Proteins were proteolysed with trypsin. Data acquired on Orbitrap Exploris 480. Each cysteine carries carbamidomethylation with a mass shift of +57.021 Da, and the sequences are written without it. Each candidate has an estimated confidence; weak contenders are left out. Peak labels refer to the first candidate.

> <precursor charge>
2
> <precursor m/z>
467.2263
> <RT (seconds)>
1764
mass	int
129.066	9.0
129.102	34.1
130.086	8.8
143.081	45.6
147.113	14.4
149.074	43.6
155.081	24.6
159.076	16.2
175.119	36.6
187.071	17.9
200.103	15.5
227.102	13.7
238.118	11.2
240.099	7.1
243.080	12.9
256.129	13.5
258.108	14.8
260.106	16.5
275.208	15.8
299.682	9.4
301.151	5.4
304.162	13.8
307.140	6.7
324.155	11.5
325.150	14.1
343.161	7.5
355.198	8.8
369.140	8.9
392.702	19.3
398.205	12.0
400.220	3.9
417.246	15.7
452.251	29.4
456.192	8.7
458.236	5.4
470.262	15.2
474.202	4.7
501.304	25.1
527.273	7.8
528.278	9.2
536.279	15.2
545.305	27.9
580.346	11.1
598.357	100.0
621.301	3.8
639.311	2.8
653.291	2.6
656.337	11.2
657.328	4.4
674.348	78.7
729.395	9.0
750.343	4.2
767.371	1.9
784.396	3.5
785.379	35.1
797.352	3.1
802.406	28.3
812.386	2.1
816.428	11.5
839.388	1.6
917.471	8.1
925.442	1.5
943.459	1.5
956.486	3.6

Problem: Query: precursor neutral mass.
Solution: The m/z less the proton mass (1.00728), all multiplied by 2, is 932.438 Da.

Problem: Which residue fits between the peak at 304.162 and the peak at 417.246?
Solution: The two peaks differ by 113.084; this matches leucine or isoleucine (L/I), residue mass 113.084.

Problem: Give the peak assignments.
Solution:
| m/z | ion |
|---|---|
| 175.119 | y1 |
| 304.162 | y2 |
| 417.246 | y3 |
| 545.305 | y4 |
| 674.348 | y5 |
| 802.406 | y6 |
| 260.106 | b2 |
| 400.220 | y3-NH3 |
| 528.278 | y4-NH3 |
| 656.337 | y5-H2O |
| 784.396 | y6-H2O |
| 785.379 | y6-NH3 |
| 392.702 | y6-H2O 2+ |
| 243.080 | b2-NH3 |

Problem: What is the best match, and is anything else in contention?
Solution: MQEQLER (99%)

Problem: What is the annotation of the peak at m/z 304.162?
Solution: What appears at m/z 304.162 is y2, namely the last 2 residues (ER), charge 1+.